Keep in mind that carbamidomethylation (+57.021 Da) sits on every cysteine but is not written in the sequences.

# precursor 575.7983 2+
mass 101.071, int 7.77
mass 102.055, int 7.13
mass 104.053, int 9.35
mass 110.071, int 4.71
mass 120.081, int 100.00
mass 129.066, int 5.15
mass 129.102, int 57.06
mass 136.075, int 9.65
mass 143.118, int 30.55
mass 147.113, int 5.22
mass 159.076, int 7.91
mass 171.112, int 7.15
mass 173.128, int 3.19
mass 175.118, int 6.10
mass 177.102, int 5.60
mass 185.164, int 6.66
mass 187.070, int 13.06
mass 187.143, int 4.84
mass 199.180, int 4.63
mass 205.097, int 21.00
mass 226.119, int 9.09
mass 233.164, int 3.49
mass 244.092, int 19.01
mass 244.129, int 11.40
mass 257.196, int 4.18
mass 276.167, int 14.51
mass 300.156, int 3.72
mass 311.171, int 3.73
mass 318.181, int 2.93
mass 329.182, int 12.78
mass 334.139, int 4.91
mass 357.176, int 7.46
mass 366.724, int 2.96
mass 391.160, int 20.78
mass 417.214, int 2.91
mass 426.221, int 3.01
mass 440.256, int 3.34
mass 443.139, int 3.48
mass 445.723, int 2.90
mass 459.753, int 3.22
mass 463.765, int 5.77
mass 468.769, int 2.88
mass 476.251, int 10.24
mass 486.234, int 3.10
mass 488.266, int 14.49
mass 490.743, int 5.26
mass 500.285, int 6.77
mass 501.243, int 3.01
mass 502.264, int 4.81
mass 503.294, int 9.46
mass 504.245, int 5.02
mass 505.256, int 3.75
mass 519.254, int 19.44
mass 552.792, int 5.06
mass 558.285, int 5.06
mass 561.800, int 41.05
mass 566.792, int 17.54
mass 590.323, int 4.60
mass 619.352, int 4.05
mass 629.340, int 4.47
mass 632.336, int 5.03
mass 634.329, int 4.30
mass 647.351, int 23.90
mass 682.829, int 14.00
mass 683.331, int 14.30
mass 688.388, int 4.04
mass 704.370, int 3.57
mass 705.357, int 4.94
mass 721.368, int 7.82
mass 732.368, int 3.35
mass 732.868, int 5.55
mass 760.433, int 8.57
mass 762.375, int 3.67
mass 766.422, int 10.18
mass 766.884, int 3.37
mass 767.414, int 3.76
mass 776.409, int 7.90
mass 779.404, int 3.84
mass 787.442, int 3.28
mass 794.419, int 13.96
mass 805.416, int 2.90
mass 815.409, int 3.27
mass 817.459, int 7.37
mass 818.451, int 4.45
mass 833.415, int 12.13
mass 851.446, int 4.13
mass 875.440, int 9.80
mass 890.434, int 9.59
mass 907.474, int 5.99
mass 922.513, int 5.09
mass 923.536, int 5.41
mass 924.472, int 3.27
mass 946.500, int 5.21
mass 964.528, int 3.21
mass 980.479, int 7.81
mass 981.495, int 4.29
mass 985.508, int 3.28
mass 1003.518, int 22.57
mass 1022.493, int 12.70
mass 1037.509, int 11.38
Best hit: unassigned

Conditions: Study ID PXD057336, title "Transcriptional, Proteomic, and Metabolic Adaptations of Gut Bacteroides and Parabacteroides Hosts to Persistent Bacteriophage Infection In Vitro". Protease for the digest: trypsin. Note that the data were acquired on Orbitrap Exploris 480 with HCD fragmentation.